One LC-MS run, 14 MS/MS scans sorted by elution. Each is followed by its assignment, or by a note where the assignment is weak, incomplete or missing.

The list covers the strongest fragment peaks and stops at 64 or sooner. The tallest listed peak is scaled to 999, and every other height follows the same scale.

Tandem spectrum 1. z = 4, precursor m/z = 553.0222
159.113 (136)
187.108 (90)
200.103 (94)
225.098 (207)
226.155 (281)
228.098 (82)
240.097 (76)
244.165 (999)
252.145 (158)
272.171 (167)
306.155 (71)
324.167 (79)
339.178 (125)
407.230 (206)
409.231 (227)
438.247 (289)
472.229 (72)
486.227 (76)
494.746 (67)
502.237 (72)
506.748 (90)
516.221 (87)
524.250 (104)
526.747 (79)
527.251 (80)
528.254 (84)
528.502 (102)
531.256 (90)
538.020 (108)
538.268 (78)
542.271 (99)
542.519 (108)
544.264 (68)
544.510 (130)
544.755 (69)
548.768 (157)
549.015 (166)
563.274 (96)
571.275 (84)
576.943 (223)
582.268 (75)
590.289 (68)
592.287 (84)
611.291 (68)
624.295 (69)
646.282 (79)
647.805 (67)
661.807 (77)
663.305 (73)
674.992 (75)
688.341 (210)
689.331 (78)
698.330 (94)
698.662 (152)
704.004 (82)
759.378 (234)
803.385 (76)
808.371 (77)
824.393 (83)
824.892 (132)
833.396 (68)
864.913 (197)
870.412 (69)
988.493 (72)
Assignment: VSHR[Deamidated]HSEHIHTQAGSHYPK
Posterior probability: 90%
Intensity explained: 57% | Measured neutral mass: 2208.060 Da
Fragment annotation: 159.113 a2, 187.108 b2, 200.103 internal QA, 225.098 internal SH, 226.155 y2-H2O, 244.165 y2, 306.155 b3-H2O, 324.167 b3, 407.230 y3, 472.229 y16(4+), 486.227 b8(2+), 494.746 y9(2+), 528.254 y18(4+), 528.502 y18(4+) 13C, 531.256 y14(3+), 548.768 prec-NH3(4+), 549.015 prec-NH3(4+) 13C, 563.274 y10(2+), 576.943 y15(3+), 611.291 b10(2+), 674.992 y17(3+), 688.341 y6, 704.004 y18(3+), 759.378 y7, 824.393 b15-H2O(2+), 824.892 b15-H2O(2+) 13C, 833.396 b15(2+), 864.913 y15(2+), 870.412 y8-NH3, 988.493 y9

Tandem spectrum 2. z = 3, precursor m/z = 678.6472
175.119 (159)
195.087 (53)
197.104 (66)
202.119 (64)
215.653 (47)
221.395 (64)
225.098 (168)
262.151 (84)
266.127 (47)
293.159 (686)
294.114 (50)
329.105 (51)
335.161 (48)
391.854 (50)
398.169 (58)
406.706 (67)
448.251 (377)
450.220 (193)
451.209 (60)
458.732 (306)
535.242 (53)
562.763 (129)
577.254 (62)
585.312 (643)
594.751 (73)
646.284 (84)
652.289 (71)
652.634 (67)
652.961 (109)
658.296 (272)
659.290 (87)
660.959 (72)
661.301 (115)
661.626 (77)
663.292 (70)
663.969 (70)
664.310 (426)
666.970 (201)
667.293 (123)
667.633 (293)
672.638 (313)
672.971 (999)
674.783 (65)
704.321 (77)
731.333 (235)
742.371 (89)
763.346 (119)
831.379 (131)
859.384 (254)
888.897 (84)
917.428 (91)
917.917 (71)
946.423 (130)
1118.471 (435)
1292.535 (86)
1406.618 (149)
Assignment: TTRNEEQSGDSSRHSVSR with an M+1 precursor
Posterior probability: 90%
Intensity explained: 48% | Measured neutral mass: 2032.920 Da (M+1 peak)
Fragment annotation: 175.119 y1, 262.151 y2, 293.159 y5(2+), 448.251 y4, 585.312 y5, 672.638 prec-NH3(3+), 672.971 prec-NH3(3+) 13C, 731.333 b6, 859.384 b7, 946.423 b8, 1118.471 b10, 1292.535 b12

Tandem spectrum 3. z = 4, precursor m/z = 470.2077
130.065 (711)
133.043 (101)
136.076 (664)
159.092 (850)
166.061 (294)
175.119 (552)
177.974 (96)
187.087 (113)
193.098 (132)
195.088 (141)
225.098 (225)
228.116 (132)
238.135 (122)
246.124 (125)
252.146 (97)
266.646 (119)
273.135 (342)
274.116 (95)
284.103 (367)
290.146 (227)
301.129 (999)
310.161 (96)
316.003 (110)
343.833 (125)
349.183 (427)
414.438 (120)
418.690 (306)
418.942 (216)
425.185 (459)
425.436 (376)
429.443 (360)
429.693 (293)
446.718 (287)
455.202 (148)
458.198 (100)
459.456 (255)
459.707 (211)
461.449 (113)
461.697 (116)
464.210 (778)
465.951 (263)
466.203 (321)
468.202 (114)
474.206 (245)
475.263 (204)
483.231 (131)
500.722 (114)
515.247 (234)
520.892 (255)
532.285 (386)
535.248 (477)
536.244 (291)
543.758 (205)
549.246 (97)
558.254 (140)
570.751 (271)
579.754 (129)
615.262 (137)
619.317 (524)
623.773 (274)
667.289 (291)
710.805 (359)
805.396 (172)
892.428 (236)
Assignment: YHRSSC[Carbamidomethyl]GHSWSGGKDR with an M+1 precursor
Posterior probability: 90%
Intensity explained: 50% | Measured neutral mass: 1876.802 Da (M+1 peak)
Fragment annotation: 133.043 immonium C(cam), 136.076 immonium Y, 159.092 y4(3+), 175.119 y1, 195.088 internal GH, 225.098 internal HS, 238.135 y4(2+), 266.646 y5(2+), 273.135 a2, 290.146 y2, 301.129 b2, 310.161 y6(2+), 343.833 y9(3+), 446.718 y8(2+), 468.202 internal GHSW, 474.206 y13(3+), 475.263 y4, 515.247 y9(2+), 532.285 y5, 535.248 y10-NH3(2+), 543.758 y10(2+), 615.262 y11-NH3(2+), 619.317 y6, 623.773 y11(2+), 667.289 y12(2+), 710.805 y13(2+), 805.396 y7, 892.428 y8

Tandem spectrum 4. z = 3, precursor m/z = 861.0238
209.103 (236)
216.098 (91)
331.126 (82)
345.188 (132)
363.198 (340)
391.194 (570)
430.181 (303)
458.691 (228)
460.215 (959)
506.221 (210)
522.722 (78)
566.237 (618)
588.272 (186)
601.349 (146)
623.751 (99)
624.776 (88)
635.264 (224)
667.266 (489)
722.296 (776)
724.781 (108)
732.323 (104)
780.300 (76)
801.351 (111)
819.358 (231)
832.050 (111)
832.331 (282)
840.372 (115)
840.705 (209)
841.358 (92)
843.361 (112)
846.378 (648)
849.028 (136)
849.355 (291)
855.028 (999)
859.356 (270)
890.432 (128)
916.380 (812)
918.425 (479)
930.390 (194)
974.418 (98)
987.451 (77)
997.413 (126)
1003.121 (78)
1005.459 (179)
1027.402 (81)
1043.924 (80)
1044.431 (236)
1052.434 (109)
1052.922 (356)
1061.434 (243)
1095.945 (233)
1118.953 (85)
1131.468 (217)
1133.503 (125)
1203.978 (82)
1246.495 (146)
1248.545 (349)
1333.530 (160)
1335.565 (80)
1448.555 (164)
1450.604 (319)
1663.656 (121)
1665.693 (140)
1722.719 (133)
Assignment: TSRN[Deamidated]QGSSVSQDSDSQGHSEDSER
Posterior probability: 98%
Intensity explained: 80% | Measured neutral mass: 2580.050 Da
Fragment annotation: 216.098 internal SQ, 331.126 internal SQD, 345.188 b3, 391.194 y3, 430.181 y7(2+), 458.691 y8(2+), 460.215 b4, 506.221 y4, 522.722 y9(2+), 566.237 y10(2+), 588.272 b5, 623.751 y11(2+), 624.776 b12(2+), 635.264 y5, 667.266 y12(2+), 722.296 y6, 724.781 y13(2+), 732.323 b7, 780.300 y14-NH3(2+), 801.351 b8-H2O, 819.358 b8, 832.331 y15(2+), 855.028 prec-H2O(3+), 859.356 y7, 890.432 a9, 916.380 y8, 918.425 b9, 930.390 b18(2+), 987.451 b10-H2O, 1005.459 b10, 1027.402 y9-NH3, 1044.431 y9, 1052.434 y20-H2O(2+), 1052.922 y20-NH3(2+), 1061.434 y20(2+), 1095.945 b21(2+), 1118.953 y21(2+), 1131.468 y10, 1203.978 b23(2+), 1246.495 y11, 1248.545 b12, 1333.530 y12, 1448.555 y13, 1450.604 b14, 1663.656 y15, 1665.693 b16, 1722.719 b17

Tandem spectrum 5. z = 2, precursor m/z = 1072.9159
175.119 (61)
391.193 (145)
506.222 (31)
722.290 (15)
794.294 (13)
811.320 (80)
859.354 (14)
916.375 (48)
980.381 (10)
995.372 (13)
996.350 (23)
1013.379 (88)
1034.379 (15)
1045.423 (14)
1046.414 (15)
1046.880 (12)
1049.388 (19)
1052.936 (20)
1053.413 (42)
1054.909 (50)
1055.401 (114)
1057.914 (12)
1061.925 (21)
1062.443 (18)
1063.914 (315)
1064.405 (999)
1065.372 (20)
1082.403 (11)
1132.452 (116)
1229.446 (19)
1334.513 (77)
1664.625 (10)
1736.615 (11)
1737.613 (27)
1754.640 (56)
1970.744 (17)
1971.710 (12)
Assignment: QGSSVSQDSDSEGHSEDSER plus a sodium ion in place of a proton (+21.982 Da), site not determined
Posterior probability: 90%
Measured neutral mass: 2143.817 Da
Fragment annotation: 175.119 y1, 391.193 y3, 506.222 y4, 722.290 y6, 794.294 b8-NH3, 811.320 b8, 859.354 y7, 916.375 y8, 980.381 y18(2+), 995.372 b10-H2O, 996.350 b10-NH3, 1013.379 b10, 1045.423 y9, 1063.914 prec-H2O(2+), 1064.405 prec-NH3(2+), 1082.403 b11-H2O, 1132.452 y10, 1229.446 b12, 1334.513 y12, 1736.615 b17-H2O, 1737.613 b17-NH3, 1754.640 b17

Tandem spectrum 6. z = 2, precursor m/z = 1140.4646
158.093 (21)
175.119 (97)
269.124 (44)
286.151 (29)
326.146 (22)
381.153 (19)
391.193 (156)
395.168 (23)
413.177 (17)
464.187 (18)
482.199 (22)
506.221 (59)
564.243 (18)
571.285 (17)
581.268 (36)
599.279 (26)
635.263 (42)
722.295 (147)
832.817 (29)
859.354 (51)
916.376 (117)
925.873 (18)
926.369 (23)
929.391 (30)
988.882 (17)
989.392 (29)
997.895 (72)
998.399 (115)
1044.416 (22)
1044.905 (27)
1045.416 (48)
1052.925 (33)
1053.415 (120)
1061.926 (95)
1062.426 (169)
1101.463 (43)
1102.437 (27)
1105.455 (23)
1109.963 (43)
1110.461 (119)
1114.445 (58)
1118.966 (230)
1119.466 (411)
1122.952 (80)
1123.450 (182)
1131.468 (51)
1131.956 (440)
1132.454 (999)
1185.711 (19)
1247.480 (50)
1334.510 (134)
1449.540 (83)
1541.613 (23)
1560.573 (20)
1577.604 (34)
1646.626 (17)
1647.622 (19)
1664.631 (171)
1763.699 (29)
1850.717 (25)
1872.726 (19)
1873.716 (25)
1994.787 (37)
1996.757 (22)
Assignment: R[Deamidated]QGSSVSQDSDSEGHSEDSER
Posterior probability: 90%
Intensity explained: 74% | Measured neutral mass: 2278.915 Da
Fragment annotation: 158.093 y1-NH3, 175.119 y1, 269.124 b2-NH3, 286.151 b2, 326.146 b3-NH3, 391.193 y3, 413.177 b4-NH3, 506.221 y4, 599.279 b6-NH3, 635.263 y5, 722.295 y6, 832.817 y15(2+), 859.354 y7, 916.376 y8, 925.873 y17(2+), 926.369 y17(2+) 13C, 929.391 b9-NH3, 988.882 b19(2+), 989.392 y19-NH3(2+), 997.895 y19(2+), 998.399 y19(2+) 13C, 1044.416 b20-H2O(2+), 1044.905 b20-NH3(2+), 1045.416 y9, 1052.925 y20-H2O(2+), 1053.415 b20(2+), 1061.926 y20(2+), 1062.426 y20(2+) 13C, 1114.445 y10-H2O, 1131.468 prec-H2O(2+), 1131.956 prec-NH3(2+), 1132.454 y10, 1247.480 y11, 1334.510 y12, 1449.540 y13, 1541.613 b15-NH3, 1560.573 y14-NH3, 1577.604 y14, 1646.626 y15-H2O, 1647.622 y15-H2O 13C, 1664.631 y15, 1763.699 y16, 1850.717 y17, 1872.726 b18-NH3, 1873.716 b18-NH3 13C, 1994.787 y19

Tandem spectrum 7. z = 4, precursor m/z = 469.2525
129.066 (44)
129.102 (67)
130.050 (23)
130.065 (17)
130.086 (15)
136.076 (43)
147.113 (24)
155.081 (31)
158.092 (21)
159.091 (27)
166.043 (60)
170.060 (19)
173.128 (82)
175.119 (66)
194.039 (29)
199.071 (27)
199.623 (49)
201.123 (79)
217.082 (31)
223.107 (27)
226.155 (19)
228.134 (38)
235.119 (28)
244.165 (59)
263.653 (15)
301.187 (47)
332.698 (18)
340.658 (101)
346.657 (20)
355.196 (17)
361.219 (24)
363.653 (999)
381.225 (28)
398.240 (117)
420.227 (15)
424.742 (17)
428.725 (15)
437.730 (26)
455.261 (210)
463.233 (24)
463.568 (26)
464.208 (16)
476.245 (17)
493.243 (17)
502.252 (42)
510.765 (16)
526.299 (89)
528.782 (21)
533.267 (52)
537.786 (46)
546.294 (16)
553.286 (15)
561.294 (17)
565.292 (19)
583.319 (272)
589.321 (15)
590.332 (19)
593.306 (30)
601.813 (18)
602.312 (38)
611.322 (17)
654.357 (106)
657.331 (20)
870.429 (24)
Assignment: LSPHKVQGR[Deamidated]SEAGAGPGPK
Posterior probability: 80%
Other candidates: LSPHKVQ[Deamidated]GRSEAGAGPGPK (15%)
Too few site-determining ions to place the modification firmly.
Measured neutral mass: 1872.981 Da
Fragment annotation for the first candidate: 129.102 y1-H2O, 130.086 y1-NH3, 147.113 y1, 173.128 a2, 199.623 y4(2+), 201.123 b2, 226.155 y2-H2O, 228.134 y5(2+), 244.165 y2, 263.653 y6(2+), 301.187 y3, 398.240 y4, 455.261 y5, 526.299 y6, 537.786 b10-NH3(2+), 583.319 y7, 601.813 b11-H2O(2+), 602.312 b11-NH3(2+), 654.357 y8, 870.429 y10

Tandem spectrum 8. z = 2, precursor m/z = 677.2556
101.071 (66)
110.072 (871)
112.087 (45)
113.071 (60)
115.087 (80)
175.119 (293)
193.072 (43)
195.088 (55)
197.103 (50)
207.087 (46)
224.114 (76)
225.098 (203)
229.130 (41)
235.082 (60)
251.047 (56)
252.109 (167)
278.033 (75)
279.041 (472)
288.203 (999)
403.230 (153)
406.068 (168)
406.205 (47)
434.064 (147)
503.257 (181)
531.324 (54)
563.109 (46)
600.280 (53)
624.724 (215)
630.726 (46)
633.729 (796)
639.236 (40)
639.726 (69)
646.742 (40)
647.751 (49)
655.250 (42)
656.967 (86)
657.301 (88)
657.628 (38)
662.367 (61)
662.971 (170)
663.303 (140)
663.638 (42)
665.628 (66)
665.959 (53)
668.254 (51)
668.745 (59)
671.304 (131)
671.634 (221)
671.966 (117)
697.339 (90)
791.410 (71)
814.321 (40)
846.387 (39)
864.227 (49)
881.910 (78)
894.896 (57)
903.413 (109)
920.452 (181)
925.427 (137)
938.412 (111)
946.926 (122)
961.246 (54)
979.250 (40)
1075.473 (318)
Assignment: NHEEEMKDLR + an iron(III) ion in place of three protons (+52.911 Da) (site open)
Posterior probability: 90%
Measured neutral mass: 1352.497 Da
Fragment annotation: 110.072 immonium H, 112.087 immonium R-NH3, 175.119 y1, 224.114 a2, 235.082 b2-NH3, 252.109 b2, 288.203 y2, 403.230 y3, 406.068 a3, 434.064 b3, 531.324 y4, 563.109 b4, 662.367 y5, 668.254 prec-H2O(2+), 668.745 prec-NH3(2+), 791.410 y6, 920.452 y7

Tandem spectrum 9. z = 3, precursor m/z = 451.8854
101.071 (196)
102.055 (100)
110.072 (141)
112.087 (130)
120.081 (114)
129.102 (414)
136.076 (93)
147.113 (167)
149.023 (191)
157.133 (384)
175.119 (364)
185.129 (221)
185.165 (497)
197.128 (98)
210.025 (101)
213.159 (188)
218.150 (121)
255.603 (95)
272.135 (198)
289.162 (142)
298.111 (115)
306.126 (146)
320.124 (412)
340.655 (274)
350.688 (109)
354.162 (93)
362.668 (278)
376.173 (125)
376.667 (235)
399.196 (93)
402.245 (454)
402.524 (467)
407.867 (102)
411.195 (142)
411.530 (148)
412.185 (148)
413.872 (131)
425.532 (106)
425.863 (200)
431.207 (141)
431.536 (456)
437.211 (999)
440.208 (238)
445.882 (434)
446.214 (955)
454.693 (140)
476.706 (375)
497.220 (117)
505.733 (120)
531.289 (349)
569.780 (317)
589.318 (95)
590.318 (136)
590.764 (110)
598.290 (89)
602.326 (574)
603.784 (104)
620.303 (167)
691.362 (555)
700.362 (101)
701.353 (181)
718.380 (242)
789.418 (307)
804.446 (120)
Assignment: NTKQEIAEINR, carrying a calcium ion in place of two protons (+37.947 Da) at an undetermined site
Posterior probability: 90%
Measured neutral mass: 1352.634 Da
Fragment annotation: 101.071 immonium Q, 102.055 immonium E, 112.087 immonium R-NH3, 175.119 y1, 272.135 y2-NH3, 289.162 y2, 320.124 b5(2+), 376.667 b6(2+), 402.245 y3, 412.185 b7(2+), 413.872 y10(3+), 445.882 prec-H2O(3+), 446.214 prec-NH3(3+), 476.706 b8(2+), 497.220 y8-NH3(2+), 505.733 y8(2+), 531.289 y4, 569.780 y9(2+), 602.326 y5, 620.303 y10(2+)

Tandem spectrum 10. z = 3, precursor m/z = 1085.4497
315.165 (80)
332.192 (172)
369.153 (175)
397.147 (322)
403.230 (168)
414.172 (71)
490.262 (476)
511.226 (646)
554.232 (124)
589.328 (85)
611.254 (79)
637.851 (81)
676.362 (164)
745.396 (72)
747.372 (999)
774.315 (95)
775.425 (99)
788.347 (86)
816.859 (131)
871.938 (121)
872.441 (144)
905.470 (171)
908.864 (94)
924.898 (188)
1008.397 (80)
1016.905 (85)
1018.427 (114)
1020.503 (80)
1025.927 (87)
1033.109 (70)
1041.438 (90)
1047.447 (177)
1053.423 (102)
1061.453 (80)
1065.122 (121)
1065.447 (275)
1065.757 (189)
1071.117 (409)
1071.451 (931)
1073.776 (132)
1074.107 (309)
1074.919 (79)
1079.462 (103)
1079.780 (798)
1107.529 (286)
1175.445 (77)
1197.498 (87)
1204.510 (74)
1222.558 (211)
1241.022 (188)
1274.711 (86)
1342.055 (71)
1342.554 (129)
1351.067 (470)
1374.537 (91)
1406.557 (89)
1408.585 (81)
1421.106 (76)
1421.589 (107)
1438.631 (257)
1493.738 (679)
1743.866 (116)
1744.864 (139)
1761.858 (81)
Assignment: DSGHR[Deamidated]GYSGSQASDSEGHSEDSDTQSVSAQGK
Posterior probability: 90%
Intensity explained: 46% | Measured neutral mass: 3253.327 Da
Fragment annotation: 315.165 y3-NH3, 332.192 y3, 369.153 a4, 397.147 b4, 403.230 y4, 490.262 y5, 554.232 b5, 589.328 y6, 611.254 b6, 676.362 y7, 774.315 b7, 788.347 y15(2+), 816.859 y16(2+), 905.470 y9, 908.864 b18(2+), 924.898 y18(2+), 1016.905 b20(2+), 1020.503 y10, 1025.927 y20(2+), 1061.453 y21(2+), 1079.780 prec-NH3(3+), 1107.529 y11, 1175.445 b23(2+), 1197.498 y24(2+), 1204.510 b12, 1222.558 y12, 1241.022 y25(2+), 1342.055 y27-H2O(2+), 1342.554 y27-NH3(2+), 1351.067 y27(2+), 1374.537 b27-NH3(2+), 1406.557 b14, 1438.631 y14

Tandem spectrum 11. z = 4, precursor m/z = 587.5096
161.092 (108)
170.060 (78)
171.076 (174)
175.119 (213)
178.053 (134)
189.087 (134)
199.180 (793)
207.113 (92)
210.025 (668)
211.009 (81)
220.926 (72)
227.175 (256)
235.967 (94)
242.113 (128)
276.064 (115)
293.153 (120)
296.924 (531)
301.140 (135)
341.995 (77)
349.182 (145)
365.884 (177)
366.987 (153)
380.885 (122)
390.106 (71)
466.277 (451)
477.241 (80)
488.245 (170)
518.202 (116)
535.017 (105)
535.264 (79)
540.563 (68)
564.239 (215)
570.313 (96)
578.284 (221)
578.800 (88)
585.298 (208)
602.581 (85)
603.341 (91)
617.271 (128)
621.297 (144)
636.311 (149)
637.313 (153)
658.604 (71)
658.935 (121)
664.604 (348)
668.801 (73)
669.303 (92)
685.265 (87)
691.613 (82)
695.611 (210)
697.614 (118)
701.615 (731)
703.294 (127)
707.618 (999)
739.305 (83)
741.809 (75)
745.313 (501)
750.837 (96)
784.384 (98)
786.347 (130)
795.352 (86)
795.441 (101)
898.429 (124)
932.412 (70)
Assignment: unknown
Measured neutral mass: 2346.009 Da

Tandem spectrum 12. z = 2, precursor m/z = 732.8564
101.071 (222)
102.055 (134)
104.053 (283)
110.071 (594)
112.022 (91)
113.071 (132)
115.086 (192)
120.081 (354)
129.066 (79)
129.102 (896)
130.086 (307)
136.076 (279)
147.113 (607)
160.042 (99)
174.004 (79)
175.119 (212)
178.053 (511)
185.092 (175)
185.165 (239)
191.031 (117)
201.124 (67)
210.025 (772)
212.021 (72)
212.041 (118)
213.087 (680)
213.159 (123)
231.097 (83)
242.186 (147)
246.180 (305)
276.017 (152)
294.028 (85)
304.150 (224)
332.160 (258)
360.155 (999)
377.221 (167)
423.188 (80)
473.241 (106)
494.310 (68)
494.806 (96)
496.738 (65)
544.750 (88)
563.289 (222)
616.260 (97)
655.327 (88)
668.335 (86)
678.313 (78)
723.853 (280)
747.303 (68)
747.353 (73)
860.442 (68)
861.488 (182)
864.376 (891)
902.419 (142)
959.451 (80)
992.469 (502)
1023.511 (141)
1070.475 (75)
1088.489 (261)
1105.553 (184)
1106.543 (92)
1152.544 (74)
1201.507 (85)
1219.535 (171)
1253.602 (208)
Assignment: [Delta:H(2)C(2)]-EGFLKGEDGEMVK
Posterior probability: 85%
Intensity explained: 59% | Measured neutral mass: 1463.698 Da
Fragment annotation: 102.055 immonium E, 104.053 immonium M, 120.081 immonium F, 129.102 y1-H2O, 130.086 y1-NH3, 147.113 y1, 185.092 a2, 213.087 b2, 242.186 internal LK, 246.180 y2, 332.160 a3, 360.155 b3, 377.221 y3, 473.241 b4, 496.738 y9(2+), 544.750 b10(2+), 563.289 y5, 655.327 y12(2+), 678.313 y6, 723.853 prec-H2O(2+), 864.376 y8, 902.419 b8, 959.451 b9, 992.469 y9, 1070.475 b10-H2O, 1088.489 b10, 1105.553 y10, 1201.507 b11-H2O, 1219.535 b11

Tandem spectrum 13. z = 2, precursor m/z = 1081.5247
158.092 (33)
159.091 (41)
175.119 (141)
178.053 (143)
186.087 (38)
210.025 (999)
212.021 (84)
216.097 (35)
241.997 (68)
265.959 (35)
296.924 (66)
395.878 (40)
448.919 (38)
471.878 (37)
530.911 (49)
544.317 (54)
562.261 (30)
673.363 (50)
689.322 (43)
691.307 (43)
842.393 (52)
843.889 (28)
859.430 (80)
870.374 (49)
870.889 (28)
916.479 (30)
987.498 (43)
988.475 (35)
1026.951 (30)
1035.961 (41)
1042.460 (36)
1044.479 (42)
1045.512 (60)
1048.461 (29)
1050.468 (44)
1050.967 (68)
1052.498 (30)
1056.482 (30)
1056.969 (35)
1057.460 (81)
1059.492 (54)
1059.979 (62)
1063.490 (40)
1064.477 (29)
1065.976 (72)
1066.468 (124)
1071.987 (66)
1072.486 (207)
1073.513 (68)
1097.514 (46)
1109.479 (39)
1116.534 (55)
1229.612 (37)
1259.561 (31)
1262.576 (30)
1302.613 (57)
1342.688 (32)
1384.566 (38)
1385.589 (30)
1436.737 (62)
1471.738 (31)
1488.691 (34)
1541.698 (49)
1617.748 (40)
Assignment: FREEEQLLQEGEEQQLR with an M+1 precursor
Posterior probability: 85%
Intensity explained: 20% | Measured neutral mass: 2161.035 Da (M+1 peak)
Fragment annotation: 158.092 y1-NH3, 175.119 y1, 544.317 y4, 562.261 b4, 673.363 y5, 691.307 b5, 842.393 y7-NH3, 859.430 y7, 988.475 y8, 1045.512 b8, 1116.534 y9, 1229.612 y10, 1302.613 b10, 1342.688 y11, 1488.691 b12, 1617.748 b13

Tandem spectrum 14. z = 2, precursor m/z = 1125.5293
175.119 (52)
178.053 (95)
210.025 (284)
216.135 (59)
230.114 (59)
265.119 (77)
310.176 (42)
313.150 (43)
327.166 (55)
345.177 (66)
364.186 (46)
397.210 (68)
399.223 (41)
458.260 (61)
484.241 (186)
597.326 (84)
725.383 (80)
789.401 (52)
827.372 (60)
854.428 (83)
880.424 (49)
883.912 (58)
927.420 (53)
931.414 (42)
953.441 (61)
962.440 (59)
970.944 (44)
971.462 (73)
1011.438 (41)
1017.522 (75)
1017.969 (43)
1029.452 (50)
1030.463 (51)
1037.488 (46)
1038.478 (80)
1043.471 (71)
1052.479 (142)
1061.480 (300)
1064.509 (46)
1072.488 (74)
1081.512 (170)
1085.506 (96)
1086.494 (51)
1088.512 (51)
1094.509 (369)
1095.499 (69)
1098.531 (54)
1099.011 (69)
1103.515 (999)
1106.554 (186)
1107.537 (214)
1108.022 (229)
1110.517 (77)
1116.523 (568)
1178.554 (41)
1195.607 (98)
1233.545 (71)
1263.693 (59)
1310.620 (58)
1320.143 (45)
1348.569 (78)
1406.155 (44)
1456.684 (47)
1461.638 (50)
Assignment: SKELTTEIDNNIEQISSYK + a potassium ion in place of a proton (+37.956 Da) (site open)
Posterior probability: 90%
Measured neutral mass: 2249.044 Da
Fragment annotation: 216.135 b2, 310.176 y2, 327.166 b3-H2O, 345.177 b3, 397.210 y3, 458.260 b4, 484.241 y4, 597.326 y5, 725.383 y6, 789.401 b7, 827.372 b14(2+), 854.428 y7, 883.912 b15(2+), 927.420 b16(2+), 953.441 y16(2+), 962.440 b17-NH3(2+), 970.944 b17(2+), 1017.969 y17(2+), 1043.471 b18-H2O(2+), 1052.479 b18(2+), 1116.523 prec-H2O(2+), 1178.554 y10-NH3, 1195.607 y10, 1348.569 y11

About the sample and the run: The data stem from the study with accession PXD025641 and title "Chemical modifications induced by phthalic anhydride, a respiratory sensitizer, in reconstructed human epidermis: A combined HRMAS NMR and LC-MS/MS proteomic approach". The sample material stems from Homo sapiens. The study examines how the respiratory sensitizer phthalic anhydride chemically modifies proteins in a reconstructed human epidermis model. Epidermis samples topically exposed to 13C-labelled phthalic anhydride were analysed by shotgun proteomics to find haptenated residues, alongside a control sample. Sample conditions: material: reconstructed human epidermis. Proteolysis: trypsin. Data were collected on Q Exactive HF.